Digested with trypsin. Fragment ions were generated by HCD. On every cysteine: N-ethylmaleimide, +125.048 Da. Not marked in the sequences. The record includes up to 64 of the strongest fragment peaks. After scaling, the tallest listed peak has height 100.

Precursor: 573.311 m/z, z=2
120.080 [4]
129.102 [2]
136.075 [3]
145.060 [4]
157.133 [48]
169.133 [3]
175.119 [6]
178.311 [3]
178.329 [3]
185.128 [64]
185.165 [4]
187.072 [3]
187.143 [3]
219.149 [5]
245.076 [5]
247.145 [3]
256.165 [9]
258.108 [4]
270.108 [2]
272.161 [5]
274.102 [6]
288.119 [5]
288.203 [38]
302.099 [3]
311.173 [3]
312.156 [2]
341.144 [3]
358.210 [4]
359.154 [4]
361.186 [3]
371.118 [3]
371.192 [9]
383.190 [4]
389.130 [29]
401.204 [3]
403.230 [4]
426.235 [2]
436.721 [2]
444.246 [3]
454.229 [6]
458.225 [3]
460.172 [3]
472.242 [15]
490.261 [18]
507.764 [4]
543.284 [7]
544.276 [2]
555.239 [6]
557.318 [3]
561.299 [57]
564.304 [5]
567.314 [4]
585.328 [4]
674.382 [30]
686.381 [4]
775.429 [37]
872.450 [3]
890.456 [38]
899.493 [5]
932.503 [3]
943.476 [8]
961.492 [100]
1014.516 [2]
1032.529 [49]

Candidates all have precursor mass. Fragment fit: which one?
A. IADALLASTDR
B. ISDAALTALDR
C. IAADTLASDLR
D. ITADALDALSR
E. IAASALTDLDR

C

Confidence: almost certain, 99%
Ion assignments: 157.133 a2+, 175.119 y1+, 185.128 b2+, 187.072 internal AD, 256.165 b3+, 258.108 internal AAD, 270.108 internal ADT-H2O, 272.161 internal LAS, 274.102 internal ASD, 288.119 internal ADT, 288.203 y2+, 359.154 internal AADT, 371.192 b4+, 401.204 internal ADTL, 403.230 y3+, 444.246 a5+, 454.229 b5-H2O+, 472.242 b5+, 490.261 y4+, 507.764 y10-H2O++, 543.284 y5-H2O+, 544.276 y5-NH3+, 561.299 y5+, 564.304 p-H2O++, 567.314 b6-H2O+, 585.328 b6+, 674.382 y6+, 775.429 y7+, 872.450 y8-H2O+, 890.456 y8+, 943.476 y9-H2O+, 961.492 y9+, 1014.516 y10-H2O+, 1032.529 y10+